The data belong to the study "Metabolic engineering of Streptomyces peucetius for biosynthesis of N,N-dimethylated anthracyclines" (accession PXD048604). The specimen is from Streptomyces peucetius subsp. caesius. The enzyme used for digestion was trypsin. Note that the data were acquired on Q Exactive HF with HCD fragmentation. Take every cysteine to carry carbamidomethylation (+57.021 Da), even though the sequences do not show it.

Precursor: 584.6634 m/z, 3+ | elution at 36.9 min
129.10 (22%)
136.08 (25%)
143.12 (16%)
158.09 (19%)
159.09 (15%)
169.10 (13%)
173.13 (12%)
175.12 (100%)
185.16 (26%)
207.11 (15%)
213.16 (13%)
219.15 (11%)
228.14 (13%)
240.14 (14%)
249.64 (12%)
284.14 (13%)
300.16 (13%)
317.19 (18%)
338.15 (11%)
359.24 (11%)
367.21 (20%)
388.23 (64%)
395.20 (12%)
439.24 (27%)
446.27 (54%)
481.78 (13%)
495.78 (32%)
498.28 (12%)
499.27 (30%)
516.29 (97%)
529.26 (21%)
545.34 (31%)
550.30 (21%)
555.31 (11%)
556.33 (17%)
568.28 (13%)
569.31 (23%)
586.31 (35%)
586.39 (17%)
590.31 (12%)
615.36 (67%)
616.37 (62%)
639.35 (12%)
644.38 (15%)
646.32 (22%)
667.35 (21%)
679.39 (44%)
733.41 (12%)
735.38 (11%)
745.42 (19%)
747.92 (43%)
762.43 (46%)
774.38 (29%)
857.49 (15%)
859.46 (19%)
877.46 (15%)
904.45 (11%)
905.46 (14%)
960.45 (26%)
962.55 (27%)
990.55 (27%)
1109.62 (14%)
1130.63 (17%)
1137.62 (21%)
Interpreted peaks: 175.12 y1 +R, 317.19 y3 +AA, 388.23 y4 +A, 516.29 y5 +Q, 615.36 y6 +V, 762.43 y7 +F, 481.78 y9++ +SL, 1130.63 y11 +PA, 679.39 y13++ +AR, 747.92 y14++ +H, 395.20 b4, 877.46 b9, 439.24 b9++, 990.55 b10 +L, 495.78 b10++, 1137.62 b11 +F, 569.31 b11++, 158.09 y1-NH3, 499.27 y5-NH3, 240.14 b3-H2O, 859.46 b9-H2O, 367.21 a4, 962.55 a10, 1109.62 a11, 169.10 int(PA), 228.14 int(VQ)
Call: SGLHARPASLFVQAAAR [secure, 99%]
Formula: C77H126N26O21; Calculated mass: 1750.9591 Da; Share of listed intensity explained: 54%; Observed mass: 1750.968 Da; Residues the ladder does not order: S1-L3, A5-R6, P7-A8
Apparently also in the isolation window: VIEHAPEGATEAVSALR [z=3] - 213.16 b2, 359.24 y3, 446.27 y4, 545.34 y5, 550.30 b5, 745.42 y7, 904.45 b9